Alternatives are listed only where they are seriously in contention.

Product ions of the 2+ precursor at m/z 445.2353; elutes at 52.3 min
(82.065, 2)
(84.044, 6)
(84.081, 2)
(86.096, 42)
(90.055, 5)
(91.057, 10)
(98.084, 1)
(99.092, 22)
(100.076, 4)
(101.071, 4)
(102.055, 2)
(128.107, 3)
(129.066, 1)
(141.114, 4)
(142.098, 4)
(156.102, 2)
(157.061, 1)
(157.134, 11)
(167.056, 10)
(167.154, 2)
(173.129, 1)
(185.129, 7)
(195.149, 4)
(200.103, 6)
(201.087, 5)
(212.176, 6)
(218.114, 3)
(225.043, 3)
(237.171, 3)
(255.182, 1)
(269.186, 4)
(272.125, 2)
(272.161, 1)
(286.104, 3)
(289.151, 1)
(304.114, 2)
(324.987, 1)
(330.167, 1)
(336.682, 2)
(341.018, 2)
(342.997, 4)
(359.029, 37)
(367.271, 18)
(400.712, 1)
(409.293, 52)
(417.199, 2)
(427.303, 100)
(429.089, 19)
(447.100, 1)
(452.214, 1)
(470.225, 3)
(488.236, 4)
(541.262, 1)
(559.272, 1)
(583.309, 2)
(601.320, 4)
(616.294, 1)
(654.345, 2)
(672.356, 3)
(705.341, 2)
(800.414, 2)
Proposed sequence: ALSSELAQA - secure, 99%
Mods: none
Elemental formula: C37H64N10O15
Calculated mass: 888.4553 Da
Error: +0.9 ppm
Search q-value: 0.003
Source protein: Radixin (RDX, P35241)
Order not shown by the fragments: A1-L2, S4-E5
Peaks accounted for: imm(E-18) 84.044 | imm(L/I) 86.096 | y1 90.055 | imm(Q) 101.071 | imm(E) 102.055 | a2 157.134 | b2 185.129 | y2-18 200.103 | y2-17 201.087 | y2 218.114 | y3-17 272.125 | b3 272.161 | int(SSE-18) 286.104 | y3 289.151 | int(SSE) 304.114 | int(SEL) 330.167 | int(LSSE) 417.199 | b5-18 470.225 | b5 488.236 | b6-18 583.309 | b6 601.320 | b7-18 654.345 | b7 672.356 | y7 705.341 | b8 800.414

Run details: Origin (species): Homo sapiens. Conditions of this sample: run type: fraction series; strain: SK-N-MC expressing HLA-A*02:01; material: cells; health: Ewing sarcoma; treatment: interferon gamma; dose: 100 IU/mL; time: 24 h; extract: HLA class I peptides (bb7.2 immunoprecipitation); fraction: 4. No enzymatic digestion preceded the measurement of these peptides. MS instrument: Orbitrap Fusion | fragmentation: HCD.